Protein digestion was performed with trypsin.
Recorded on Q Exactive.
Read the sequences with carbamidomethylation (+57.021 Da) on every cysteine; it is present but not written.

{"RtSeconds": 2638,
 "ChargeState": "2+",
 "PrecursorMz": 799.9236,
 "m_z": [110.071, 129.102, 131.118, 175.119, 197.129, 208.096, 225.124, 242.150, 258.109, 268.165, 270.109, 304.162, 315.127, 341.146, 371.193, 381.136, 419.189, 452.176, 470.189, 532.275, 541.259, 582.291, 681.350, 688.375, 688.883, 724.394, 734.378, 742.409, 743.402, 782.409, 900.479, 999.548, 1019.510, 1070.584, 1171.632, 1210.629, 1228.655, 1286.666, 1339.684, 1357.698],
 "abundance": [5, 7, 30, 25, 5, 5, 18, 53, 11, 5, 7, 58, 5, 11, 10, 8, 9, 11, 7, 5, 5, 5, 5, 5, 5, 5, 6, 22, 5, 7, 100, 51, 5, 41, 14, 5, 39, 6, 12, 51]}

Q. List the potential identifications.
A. LQEGTAVTGPLLDER
How sure: 99%

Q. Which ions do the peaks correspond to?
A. y1 (175.119); b2-NH3 (225.124); b2 (242.150); int QE (258.109); int GPL (268.165); y2 (304.162); b3 (371.193); y3 (419.189); y4 (532.275); b6-H2O (582.291); b7-H2O (681.350); y6-H2O (724.394); y14-H2O 2+ (734.378); y6 (742.409); b8-H2O (782.409); y8 (900.479); y9 (999.548); y10 (1070.584); y11 (1171.632); y12 (1228.655); y13-H2O (1339.684); y13 (1357.698)